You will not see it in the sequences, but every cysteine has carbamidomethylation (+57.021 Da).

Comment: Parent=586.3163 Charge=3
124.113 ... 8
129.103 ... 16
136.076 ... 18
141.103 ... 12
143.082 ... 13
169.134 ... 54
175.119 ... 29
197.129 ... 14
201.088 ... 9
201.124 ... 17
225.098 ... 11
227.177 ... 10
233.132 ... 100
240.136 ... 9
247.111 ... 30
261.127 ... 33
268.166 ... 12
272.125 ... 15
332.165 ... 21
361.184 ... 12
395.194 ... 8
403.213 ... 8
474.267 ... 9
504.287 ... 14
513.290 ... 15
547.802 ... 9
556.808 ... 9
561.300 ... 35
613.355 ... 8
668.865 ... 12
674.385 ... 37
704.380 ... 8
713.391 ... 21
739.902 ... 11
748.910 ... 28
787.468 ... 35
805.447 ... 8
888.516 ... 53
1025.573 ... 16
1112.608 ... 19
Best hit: M[Oxidation]LAAELSHTLLSLGER
Confidence: very strong, 99%
Modifications: oxidation on M1; Elemental formula: C75H129N21O25S; Error: +4.6 ppm; Matched intensity: 80%; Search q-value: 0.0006; Protein: Myosin light chain alkali (A0A9E7YV02); Neutral mass: 1755.927 Da; Residues the ladder does not order: A4-E5, G14-E15
What each peak is: 143.082 -> int AA; 175.119 -> y(1); 197.129 -> b(2)-64; 201.088 -> int AE; 201.124 -> int LS; 225.098 -> int SH; 227.177 -> int LL; 233.132 -> a(2); 261.127 -> b(2); 268.166 -> b(3)-64; 272.125 -> int AAE; 332.165 -> b(3); 361.184 -> y(3); 474.267 -> y(4); 504.287 -> y(9)-18^2; 513.290 -> y(9)^2; 547.802 -> y(10)-18^2; 556.808 -> y(10)^2; 561.300 -> y(5); 613.355 -> y(11)^2; 668.865 -> y(12)-18^2; 674.385 -> y(6); 704.380 -> y(13)-18^2; 713.391 -> y(13)^2; 739.902 -> y(14)-18^2; 748.910 -> y(14)^2; 787.468 -> y(7); 805.447 -> y(15)^2; 888.516 -> y(8); 1025.573 -> y(9); 1112.608 -> y(10)

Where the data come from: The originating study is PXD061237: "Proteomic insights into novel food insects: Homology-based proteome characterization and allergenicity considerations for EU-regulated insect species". The peptides come from proteins digested with trypsin. Acquired on Q Exactive HF.